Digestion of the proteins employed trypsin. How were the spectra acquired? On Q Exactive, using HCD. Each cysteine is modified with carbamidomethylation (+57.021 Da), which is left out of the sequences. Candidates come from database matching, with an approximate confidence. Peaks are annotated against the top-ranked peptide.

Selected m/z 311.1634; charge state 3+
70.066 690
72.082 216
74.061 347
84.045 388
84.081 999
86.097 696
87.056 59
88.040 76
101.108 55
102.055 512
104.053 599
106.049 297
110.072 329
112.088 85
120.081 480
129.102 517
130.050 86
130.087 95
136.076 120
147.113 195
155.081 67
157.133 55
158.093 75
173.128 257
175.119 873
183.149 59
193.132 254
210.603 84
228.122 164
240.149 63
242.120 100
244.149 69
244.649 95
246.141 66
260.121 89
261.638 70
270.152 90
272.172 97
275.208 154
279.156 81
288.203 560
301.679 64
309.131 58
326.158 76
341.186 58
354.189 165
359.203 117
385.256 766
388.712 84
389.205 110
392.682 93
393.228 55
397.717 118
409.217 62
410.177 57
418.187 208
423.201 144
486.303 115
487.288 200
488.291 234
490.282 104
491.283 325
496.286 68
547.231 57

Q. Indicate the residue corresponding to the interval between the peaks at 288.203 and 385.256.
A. A residue mass of 97.053, that of proline (P), matches the observed gap of 97.053.

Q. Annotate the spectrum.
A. 175.119 is y1 | 385.256 is y3 | 86.097 is immonium L/I | 70.066 is immonium P | 104.053 is immonium M | 288.203 is y2 | 102.055 is immonium E | 84.045 is immonium E-H2O | 193.132 is y3++ | 418.187 is b3 | 354.189 is b3-CH4SO | 112.088 is immonium R-NH3 | 158.093 is y1-NH3 | 496.286 is y4-H2O | 87.056 is immonium N | 547.231 is b4

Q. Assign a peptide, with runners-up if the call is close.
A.
1. M[Oxidation]RNEPIR [0.95]